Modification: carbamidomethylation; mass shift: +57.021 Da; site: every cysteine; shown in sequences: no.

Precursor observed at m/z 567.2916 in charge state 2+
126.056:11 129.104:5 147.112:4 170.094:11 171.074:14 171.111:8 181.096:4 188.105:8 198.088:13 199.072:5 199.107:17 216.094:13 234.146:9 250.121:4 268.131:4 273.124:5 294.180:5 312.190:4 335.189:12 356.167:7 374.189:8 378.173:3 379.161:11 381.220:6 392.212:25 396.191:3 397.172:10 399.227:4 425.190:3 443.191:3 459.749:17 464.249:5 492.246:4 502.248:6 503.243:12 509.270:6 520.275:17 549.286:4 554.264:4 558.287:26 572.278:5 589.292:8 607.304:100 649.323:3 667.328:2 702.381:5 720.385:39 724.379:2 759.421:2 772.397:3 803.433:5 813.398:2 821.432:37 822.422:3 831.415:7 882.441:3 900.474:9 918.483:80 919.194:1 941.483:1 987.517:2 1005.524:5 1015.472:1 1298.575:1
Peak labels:
ion	m/z
y1 +K	147.112
y2 +S	234.146
y3 +T	335.189
y4 +G	392.212
y5 +Q	520.275
y6 +S	607.304
y7 +I	720.385
y8 +T	821.432
y9 +P	918.483
y9^2+	459.749
y10 +S	1005.524
b2 +QS	216.094
y5-17	503.243
y6-18	589.292
y7-18	702.381
y8-18	803.433
y9-18	900.474
y10-18	987.517
b2-18	198.088
b2-17	199.072
b4-18	396.191
b4-17	397.172
b5-18	509.270
b9-18	882.441
a2	188.105
parent-18^2+	558.287
internal-PT-28	171.111
internal-PT-18	181.096
internal-PT	199.107
internal-PTI-18	294.180
internal-PTI	312.190
Ranked matches:
1. QSPTISQGTSK [99%]
Modifications: none
Elemental formula: C46H80N14O19
Mass error: -3.3 ppm
Share of listed intensity explained: 77%
Bond coverage: 10 of 10
Protein match: Semen coagulum protein (SVP200, A0A7M1IL81)
Species: Oryctolagus cuniculus
Residues the ladder does not order: none

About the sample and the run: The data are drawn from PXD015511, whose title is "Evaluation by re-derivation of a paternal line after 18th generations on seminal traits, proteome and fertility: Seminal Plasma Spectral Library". Biological source: Oryctolagus cuniculus. Proteolytic enzyme: trypsin. MS/MS acquired on TripleTOF 5600.